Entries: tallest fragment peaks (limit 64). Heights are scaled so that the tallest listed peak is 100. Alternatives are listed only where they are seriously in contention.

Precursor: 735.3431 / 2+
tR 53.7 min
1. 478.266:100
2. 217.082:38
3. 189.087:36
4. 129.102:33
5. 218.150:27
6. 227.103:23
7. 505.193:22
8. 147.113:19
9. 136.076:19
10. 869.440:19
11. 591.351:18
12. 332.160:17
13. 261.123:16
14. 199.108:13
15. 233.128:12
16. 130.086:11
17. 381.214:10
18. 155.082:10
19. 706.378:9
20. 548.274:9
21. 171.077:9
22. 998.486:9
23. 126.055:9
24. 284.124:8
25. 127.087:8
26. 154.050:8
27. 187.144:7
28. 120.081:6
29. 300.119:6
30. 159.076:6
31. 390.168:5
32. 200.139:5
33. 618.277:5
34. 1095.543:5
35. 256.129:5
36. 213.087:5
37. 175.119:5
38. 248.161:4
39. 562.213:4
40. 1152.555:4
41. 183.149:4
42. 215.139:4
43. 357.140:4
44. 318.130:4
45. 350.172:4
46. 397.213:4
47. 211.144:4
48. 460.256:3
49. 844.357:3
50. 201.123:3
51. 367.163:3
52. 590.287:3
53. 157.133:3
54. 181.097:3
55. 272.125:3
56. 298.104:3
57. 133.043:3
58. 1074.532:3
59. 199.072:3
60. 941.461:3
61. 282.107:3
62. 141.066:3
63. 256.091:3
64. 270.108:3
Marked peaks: 127.087 = internal GP-CO, 129.102 = y_1-H2O, 130.086 = y_1-NH3, 136.076 = imm. Y, 141.066 = internal TG-H2O, 147.113 = y_1, 155.082 = internal GP, 159.076 = internal TG, 183.149 = internal IP-CO, 189.087 = a_2, 199.072 = b_2-H2O, 199.108 = internal PE-CO, 200.139 = y_2-H2O, 201.123 = y_2-NH3, 211.144 = internal IP, 217.082 = b_2, 218.150 = y_2, 227.103 = internal PE, 233.128 = internal PY-CO, 256.129 = internal TGP, 261.123 = internal PY, 284.124 = internal GPE, 300.119 = b_3-H2O, 318.130 = b_3, 332.160 = internal PYA, 357.140 = b_4-H2O, 381.214 = y_3, 390.168 = internal PEY, 460.256 = y_4-H2O, 478.266 = y_4, 505.193 = internal PEYD, 548.274 = y_9++, 591.351 = y_5, 618.277 = internal PEYDI, 706.378 = y_6, 869.440 = y_7, 998.486 = y_8, 1095.543 = y_9, 1152.555 = y_10
Ranking:
* SETGPEYDIPYAK (secure, 99%)
Theoretical neutral mass: 1468.6722 Da; Precursor mass error: -0.4 ppm; Share of listed intensity explained: 84%; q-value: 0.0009; Source protein: Capsule assembly Wzi family protein (TDE_1234, Q73NC1); Residues: 27-39; Species: Treponema denticola; Measured neutral mass: 1468.672 Da; Residues the ladder does not order: S1-E2

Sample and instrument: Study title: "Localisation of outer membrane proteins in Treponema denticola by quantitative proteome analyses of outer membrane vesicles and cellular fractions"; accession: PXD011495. Species sampled: Treponema denticola ATCC 35405. Sample details: strain: ATCC 35405. The digestion used trypsin. The measurements were made on Q Exactive.